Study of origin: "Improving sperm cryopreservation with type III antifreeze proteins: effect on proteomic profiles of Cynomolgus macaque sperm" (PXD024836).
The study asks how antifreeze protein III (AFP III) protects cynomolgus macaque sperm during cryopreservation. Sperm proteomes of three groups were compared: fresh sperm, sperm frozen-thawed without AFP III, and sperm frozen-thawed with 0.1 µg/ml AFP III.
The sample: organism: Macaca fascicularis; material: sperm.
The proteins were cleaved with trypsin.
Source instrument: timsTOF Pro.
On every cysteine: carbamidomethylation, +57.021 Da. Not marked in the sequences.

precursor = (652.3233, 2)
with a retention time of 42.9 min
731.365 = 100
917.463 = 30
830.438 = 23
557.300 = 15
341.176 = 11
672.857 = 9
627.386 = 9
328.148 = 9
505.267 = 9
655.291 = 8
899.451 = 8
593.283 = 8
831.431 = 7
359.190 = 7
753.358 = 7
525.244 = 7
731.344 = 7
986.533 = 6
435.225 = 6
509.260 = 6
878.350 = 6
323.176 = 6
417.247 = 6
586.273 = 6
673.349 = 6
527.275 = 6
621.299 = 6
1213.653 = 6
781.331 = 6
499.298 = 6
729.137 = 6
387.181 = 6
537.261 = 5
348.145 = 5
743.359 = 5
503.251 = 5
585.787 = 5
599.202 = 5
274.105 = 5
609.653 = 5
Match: DGTISVPETWAK, very likely
Mods: none
Formula: C58H90N14O20
Theoretical neutral mass: 1302.6456 Da
Precursor mass error: -10.4 ppm
Share of listed intensity explained: 52%
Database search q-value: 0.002
Annotated peaks: 274.11 b3+; 328.15 int PET; 359.19 a4+; 387.18 b4+; 505.27 y4+; 557.30 y10-H2O++; 731.37 y6+; 830.44 y7+; 899.45 y8-H2O+; 917.46 y8+